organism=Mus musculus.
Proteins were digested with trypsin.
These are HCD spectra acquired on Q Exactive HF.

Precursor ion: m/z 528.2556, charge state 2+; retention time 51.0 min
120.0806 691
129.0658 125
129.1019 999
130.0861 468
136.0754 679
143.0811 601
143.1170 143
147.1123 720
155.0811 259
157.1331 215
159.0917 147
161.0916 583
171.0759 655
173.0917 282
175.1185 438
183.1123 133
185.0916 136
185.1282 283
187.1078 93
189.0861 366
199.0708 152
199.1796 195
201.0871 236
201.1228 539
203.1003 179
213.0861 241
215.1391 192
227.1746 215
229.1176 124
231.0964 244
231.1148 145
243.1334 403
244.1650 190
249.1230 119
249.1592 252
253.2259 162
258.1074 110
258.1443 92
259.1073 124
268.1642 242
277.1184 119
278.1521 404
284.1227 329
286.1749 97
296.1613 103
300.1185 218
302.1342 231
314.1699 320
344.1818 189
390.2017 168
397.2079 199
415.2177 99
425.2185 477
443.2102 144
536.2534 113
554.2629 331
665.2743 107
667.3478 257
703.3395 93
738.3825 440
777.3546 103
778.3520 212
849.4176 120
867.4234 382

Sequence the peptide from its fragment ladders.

Precursor m/z 528.2556, charge 2+, neutral mass 1054.497 Da.

y series read C-terminus first; origin at water plus a proton (19.018):
y1 147.1123: +128.0945 = K
y2 278.1521: +131.0398 = M
y3 425.2185: +147.0664 = F
y4 554.2629: +129.0444 = E
y5 667.3478: +113.0849 = L/I
y6 738.3825: +71.0347 = A
y7 867.4234: +129.0409 = E
Remainder from the last y ion to MH+: 188.08 = a gap that fits G + M, or S + T (order open)

Stepping through the b ions from the N-terminus, beginning from a proton (1.007):
b2 189.0861: +188.0788 = a gap that fits G + M, or S + T (order open)
b(n) 778.3520: +589.2659 = a gap, not read here
Gap from the last b ion to MH+ - H2O: 259.14 = a gap that fits K + M (order open)

Together the steps give <188.0788>EALEFMK, with each open stretch written as its mass. L stands for leucine or isoleucine, which have the same mass.

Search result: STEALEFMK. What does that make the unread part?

The gap of 188.0788 is ST, calculated 188.080.
The whole peptide comes to 1054.500 Da, against 1054.497 measured.

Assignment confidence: 99%
Peak labels:
y1: 147.11
y2: 278.15
y3: 425.22
y4: 554.26
y5: 667.35
y6: 738.38
y7: 867.42
b2: 189.09
b7: 778.35
y1-H2O: 129.10
y1-NH3: 130.09
y4-H2O: 536.25
y7-H2O: 849.42
b2-H2O: 171.08
b3-H2O: 300.12
a2: 161.09
int TEA-H2O: 284.12
int EAL-H2O: 296.16
int TEA: 302.13
int EAL: 314.17
int LEF: 390.20
int TEAL: 415.22
int EALE: 443.21
immonium F: 120.08